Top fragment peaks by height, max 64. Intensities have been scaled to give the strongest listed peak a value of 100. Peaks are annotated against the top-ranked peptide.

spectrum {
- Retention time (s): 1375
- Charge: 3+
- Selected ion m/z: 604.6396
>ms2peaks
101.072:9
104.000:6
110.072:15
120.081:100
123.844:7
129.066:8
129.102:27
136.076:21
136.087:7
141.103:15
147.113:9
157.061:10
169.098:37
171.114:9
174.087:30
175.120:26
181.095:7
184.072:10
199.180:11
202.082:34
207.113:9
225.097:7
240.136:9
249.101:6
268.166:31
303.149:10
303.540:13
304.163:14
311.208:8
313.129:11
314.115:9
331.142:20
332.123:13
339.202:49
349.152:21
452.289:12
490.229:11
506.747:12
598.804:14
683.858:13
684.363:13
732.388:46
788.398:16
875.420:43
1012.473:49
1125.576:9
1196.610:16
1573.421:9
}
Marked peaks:
101.072 → imm Q
110.072 → imm H
120.081 → imm F
141.103 → int(PA-CO)
169.098 → int(PA)
171.114 → int(AV)
174.087 → a2
175.120 → y1
184.072 → b2-H2O
202.082 → b2
225.097 → int(HS)
268.166 → int(PAV)
304.163 → y2
331.142 → b3-H2O
332.123 → b3-NH3
339.202 → int(PAVA)
349.152 → b3
452.289 → int(PAVAI)
490.229 → y4
506.747 → y9^2
598.804 → y11^2
683.858 → y13^2
684.363 → y13^2+i
732.388 → y14^2
788.398 → y7
875.420 → y8
1012.473 → y9
1125.576 → y10
1196.610 → y11
Suggested sequence: NSFPAVAIHSGLQGEER
Assignment confidence: confident
Mods: none; Protein match: RNA helicase (H312_01714, A0A059F1M6); Location: 286-302; Order taken from the database: N1-S2, A5-V6, G11-Q13, G14-E15

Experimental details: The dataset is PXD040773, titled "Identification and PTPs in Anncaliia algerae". The sample was prepared from Anncaliia algerae. The study sought new polar tube proteins of the microsporidian Anncaliia algerae. Polar tubes were purified from germinated spores, and their proteins were extracted in three ways (total extract, SDS extract, and sequential SDS then DTT extract) and identified by LC-MS/MS. Conditions of this sample: material: purified polar tubes from germinated spores; extract: total extract: 2.5% SDS with 100 mM DTT. The protein sample was treated with trypsin for digestion. The spectra come from Q Exactive HF, and fragmentation was by HCD.